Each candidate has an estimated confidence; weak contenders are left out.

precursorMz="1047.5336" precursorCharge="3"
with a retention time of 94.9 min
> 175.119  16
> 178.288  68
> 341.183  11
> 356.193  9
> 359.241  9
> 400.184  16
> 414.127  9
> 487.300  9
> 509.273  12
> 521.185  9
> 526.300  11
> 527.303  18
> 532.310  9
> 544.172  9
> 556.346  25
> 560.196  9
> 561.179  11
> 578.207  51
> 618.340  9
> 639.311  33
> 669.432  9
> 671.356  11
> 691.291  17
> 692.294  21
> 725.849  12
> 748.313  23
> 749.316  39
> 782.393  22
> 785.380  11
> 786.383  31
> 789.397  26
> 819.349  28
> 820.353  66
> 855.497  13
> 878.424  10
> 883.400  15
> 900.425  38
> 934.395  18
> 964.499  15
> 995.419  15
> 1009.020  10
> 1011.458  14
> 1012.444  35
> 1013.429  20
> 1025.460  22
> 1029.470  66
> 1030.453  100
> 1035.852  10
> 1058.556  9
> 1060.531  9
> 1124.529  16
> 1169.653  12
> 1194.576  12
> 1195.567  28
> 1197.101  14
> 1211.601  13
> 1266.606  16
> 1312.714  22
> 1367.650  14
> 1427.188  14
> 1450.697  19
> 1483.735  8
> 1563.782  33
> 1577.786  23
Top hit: DLANALDTSHGVGAQLPLTAAVM(+15.99)EMMQALR (very likely)
Modifications: oxidation on M23 | Theoretical neutral mass: 3139.5464 Da | Precursor mass error: +10.4 ppm | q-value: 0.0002 | Organism: Escherichia coli | Measured neutral mass: 3139.579 Da | Residues the ladder does not order: D1-V12, G13-Q15, P17-L18, E24-M25
Fragment annotation: b16 (1563.782), y10 (1195.567), y14^2+ (789.397), y14 (1577.786), y8 (1025.460), b16^2+ (782.393), b15 (1450.697), y11 (1266.606), y1 (175.119), y9 (1124.529), b20-H2O^2+ (964.499), b28^2+ (1427.188), y12 (1367.650), b12 (1194.576), b15^2+ (725.849), b21^2+ (1009.020), y7 (878.424), y4 (487.300), y3 (359.241), y9-CH4SO (1060.531), internal VGAQ (356.193), y5 (618.340), b22^2+ (1058.556), b29^2+ (1483.735)

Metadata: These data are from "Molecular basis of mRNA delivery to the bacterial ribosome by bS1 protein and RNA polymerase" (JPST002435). Sampled organism(s): Escherichia coli. Recorded for this sample: fraction: peptide SEC fraction 6. The peptides result from digestion with trypsin. The fragmentation method was HCD, and the measurements were made on Orbitrap Fusion Lumos.